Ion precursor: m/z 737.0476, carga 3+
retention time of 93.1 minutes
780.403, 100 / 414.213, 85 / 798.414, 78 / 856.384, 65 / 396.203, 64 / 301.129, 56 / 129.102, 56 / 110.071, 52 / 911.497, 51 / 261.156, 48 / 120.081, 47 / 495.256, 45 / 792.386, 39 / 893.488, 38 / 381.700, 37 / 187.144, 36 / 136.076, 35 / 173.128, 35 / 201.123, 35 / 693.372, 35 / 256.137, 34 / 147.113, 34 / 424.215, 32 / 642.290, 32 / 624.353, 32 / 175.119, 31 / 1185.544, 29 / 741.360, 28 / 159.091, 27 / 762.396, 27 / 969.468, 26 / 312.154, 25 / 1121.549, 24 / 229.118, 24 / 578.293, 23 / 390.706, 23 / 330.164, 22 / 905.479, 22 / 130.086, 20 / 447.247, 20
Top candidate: HYLPLSSILDTLDVM(+15.99)AYNK
Certainty: 0.99
Mods: oxidation on M15 | Calculated monoisotopic mass: 2208.1137 Da | Mass error: +3.3 ppm | Bonds covered: 15 of 18 | Protein's organism: Homo sapiens | Order not shown by the fragments: H1-Y2, D10-T11
Peak labels:
780.403, 100 <b7-H2O> / 414.213, 85 <b3> / 798.414, 78 <b7> / 856.384, 65 <y7> / 396.203, 64 <b3-H2O> / 301.129, 56 <b2> / 129.102, 56 <y1-H2O> / 110.071, 52 <Imm-H> / 911.497, 51 <b8> / 261.156, 48 <y2> / 120.081, 47 <?> / 495.256, 45 <y4> / 792.386, 39 <y7-CH4SO> / 893.488, 38 <b8-H2O> / 381.700, 37 <?> / 187.144, 36 <?> / 136.076, 35 <Imm-Y> / 173.128, 35 <int. LS-CO> / 201.123, 35 <int. LS> / 693.372, 35 <b6-H2O> / 256.137, 34 <b4++> / 147.113, 34 <y1> / 424.215, 32 <y3> / 642.290, 32 <y5> / 624.353, 32 <b5> / 175.119, 31 <?> / 1185.544, 29 <y10> / 741.360, 28 <y6> / 159.091, 27 <?> / 762.396, 27 <?> / 969.468, 26 <y8> / 312.154, 25 <int. LDT-H2O> / 1121.549, 24 <y10-CH4SO> / 229.118, 24 <int. LD> / 578.293, 23 <y5-CH4SO> / 390.706, 23 <b7-H2O++> / 330.164, 22 <int. LDT> / 905.479, 22 <?> / 130.086, 20 <y1-NH3> / 447.247, 20 <b8-H2O++>

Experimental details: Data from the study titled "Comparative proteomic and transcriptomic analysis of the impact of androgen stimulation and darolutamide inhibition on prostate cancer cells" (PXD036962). Taxon: Homo sapiens. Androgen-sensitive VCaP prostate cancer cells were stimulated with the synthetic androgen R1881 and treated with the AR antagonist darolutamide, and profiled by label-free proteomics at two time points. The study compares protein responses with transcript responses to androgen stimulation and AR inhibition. The sample: strain: VCaP; material: prostate cancer cell line. Protein digestion was performed with trypsin. Setup: Q Exactive Plus, HCD.